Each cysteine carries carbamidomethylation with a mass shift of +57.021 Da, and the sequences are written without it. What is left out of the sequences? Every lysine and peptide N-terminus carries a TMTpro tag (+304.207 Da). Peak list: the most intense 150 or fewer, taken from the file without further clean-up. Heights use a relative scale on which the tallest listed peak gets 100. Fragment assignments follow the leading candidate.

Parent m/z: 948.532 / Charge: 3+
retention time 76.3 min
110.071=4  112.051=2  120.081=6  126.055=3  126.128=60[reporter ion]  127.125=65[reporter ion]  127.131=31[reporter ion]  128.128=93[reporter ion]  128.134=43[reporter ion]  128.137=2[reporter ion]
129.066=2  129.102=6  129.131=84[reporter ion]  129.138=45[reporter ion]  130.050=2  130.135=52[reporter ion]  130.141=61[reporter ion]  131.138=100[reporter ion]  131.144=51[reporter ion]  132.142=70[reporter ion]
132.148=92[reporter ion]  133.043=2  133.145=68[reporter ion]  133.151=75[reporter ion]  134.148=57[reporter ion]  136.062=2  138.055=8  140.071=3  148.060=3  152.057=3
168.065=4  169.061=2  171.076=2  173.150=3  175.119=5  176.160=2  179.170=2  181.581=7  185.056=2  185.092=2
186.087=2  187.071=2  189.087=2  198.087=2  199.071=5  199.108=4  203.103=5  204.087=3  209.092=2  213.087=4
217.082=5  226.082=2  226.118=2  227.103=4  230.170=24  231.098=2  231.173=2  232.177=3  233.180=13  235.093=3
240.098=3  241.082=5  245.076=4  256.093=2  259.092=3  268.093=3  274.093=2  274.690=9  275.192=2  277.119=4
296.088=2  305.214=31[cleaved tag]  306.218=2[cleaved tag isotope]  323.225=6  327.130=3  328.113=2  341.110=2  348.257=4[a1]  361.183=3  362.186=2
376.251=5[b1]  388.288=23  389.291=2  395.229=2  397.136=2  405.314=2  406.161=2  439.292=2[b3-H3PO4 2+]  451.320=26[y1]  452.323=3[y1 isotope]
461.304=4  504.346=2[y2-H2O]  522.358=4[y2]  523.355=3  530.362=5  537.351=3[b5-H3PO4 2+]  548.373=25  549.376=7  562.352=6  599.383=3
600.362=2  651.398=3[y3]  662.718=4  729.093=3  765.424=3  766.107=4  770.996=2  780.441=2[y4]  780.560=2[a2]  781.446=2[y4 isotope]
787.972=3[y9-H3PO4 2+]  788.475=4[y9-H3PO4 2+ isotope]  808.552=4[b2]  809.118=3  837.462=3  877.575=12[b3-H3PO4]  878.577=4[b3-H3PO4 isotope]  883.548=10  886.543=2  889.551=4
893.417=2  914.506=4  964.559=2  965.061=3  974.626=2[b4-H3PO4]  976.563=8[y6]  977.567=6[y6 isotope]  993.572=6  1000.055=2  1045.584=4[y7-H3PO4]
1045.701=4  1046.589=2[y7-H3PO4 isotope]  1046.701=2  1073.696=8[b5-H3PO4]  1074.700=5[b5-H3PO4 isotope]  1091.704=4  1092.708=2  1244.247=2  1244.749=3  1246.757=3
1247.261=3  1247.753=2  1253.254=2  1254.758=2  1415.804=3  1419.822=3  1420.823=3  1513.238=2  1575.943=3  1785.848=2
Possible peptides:
#1 AKS[+79.9663]PVPKS[+79.9663]PVEEAK - 99%
Modifications: phosphorylation on S3 and phosphorylation on S8 | Chemical formula: C97[13C]28H213N21[15N]8O39P2 | Calculated mass: 2842.5753 Da | Share of listed intensity explained: 74% | Bonds covered: 7 of 13 | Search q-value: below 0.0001 | From protein: Neurofilament medium polypeptide (NEFM, P07197) | Protein positions: 678-691 | Protein's organism: Homo sapiens | Precursor neutral mass: 2842.574 Da

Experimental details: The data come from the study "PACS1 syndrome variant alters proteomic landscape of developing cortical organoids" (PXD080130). The sample derives from Homo sapiens. Conditions of this sample: material: cortical organoids. Enzymatic digestion was performed using trypsin. The fragmentation method was HCD, and the measurements were made on Orbitrap Fusion Lumos.